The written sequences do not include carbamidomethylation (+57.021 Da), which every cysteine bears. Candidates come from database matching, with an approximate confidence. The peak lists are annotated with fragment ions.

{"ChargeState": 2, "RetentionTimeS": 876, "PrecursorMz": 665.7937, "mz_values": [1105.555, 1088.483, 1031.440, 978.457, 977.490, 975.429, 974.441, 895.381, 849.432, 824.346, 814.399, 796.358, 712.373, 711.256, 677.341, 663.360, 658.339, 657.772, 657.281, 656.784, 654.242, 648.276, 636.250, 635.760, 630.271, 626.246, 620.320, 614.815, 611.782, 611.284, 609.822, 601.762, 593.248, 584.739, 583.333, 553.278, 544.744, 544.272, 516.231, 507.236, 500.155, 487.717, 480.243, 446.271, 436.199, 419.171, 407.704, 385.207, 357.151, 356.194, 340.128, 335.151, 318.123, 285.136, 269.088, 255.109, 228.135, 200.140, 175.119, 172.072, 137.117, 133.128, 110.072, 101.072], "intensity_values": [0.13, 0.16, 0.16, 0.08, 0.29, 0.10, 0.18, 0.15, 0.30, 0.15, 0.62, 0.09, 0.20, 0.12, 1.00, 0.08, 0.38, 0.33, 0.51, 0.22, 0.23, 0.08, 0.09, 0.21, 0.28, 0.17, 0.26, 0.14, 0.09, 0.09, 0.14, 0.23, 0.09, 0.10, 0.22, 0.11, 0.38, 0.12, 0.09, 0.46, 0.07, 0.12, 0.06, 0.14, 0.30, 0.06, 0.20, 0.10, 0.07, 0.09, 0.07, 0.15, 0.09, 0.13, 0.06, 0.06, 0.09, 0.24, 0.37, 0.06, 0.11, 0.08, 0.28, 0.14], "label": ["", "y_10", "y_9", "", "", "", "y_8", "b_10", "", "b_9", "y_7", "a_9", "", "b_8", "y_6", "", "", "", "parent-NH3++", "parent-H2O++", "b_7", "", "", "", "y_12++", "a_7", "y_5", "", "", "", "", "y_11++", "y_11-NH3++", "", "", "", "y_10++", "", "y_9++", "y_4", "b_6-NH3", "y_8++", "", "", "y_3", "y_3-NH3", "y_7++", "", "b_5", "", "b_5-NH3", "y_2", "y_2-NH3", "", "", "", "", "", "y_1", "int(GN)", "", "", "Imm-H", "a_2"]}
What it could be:
* AGNGGCHGLATCR - firm
Modifications: only the fixed ones; Formula: C50H83N21O18S2; Calculated monoisotopic mass: 1329.5666 Da; Precursor mass error: +4.7 ppm; Intensity explained: 63%; Bonds covered: 12 of 12; Protein: Stabilin-1 (STAB1, Q9NY15); Position in protein: 953-965; Order taken from the database: none

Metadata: Species: Homo sapiens. Sample details: extract: whole proteome; method: triplex SILAC (light/medium/heavy), basic reversed-phase fractionation, Q Exactive; silac mix: light DMSO, medium lenalidomide 1 uM, heavy lenalidomide 10 uM; fraction: 12. The sample was digested using trypsin. Fragmentation technique: HCD.